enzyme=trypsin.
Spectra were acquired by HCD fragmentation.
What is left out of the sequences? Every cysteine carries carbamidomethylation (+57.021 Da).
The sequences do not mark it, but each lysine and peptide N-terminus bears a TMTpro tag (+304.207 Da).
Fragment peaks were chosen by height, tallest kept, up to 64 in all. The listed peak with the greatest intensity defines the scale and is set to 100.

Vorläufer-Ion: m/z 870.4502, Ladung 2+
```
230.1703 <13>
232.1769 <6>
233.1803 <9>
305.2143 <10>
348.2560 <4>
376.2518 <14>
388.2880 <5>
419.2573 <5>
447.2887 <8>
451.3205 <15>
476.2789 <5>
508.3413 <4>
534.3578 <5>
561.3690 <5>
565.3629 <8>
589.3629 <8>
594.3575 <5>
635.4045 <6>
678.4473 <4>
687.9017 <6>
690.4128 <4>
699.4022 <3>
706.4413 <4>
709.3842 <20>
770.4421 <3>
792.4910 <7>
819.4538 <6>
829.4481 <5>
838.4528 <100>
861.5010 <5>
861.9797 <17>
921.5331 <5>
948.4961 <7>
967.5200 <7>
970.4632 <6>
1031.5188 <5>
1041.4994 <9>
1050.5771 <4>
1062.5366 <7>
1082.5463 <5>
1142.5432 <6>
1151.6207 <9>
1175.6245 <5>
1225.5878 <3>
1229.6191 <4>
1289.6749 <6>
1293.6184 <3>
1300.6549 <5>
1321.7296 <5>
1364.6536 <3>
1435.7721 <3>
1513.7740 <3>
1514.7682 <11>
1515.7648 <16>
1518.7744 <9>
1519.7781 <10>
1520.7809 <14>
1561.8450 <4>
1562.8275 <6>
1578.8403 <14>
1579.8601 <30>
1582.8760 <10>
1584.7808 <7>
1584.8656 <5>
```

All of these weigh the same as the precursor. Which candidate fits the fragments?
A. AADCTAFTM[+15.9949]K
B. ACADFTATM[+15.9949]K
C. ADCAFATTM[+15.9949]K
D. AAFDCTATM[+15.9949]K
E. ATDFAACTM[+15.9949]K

Answer: D, AAFDCTATM[+15.9949]K. b and y ions with a match: 8 for A, 8 for B, 6 for C, 13 for D and 6 for E.

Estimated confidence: very high, 99%
Peak assignments:
  451.3205 y1
  699.4022 y3
  770.4421 y4
  1031.5188 y6
  1293.6184 y8
  1364.6536 y9
  376.2518 b1
  447.2887 b2
  594.3575 b3
  709.3842 b4
  970.4632 b6
  1041.4994 b7
  1142.5432 b8
  534.3578 y2-CH4SO
  635.4045 y3-CH4SO
  706.4413 y4-CH4SO
  967.5200 y6-CH4SO
  1082.5463 y7-CH4SO
  1229.6191 y8-CH4SO
  1300.6549 y9-CH4SO
  1225.5878 b9-CH4SO
  348.2560 a1
  838.4528 precursor-CH4SO^2
  305.2143 cleaved tag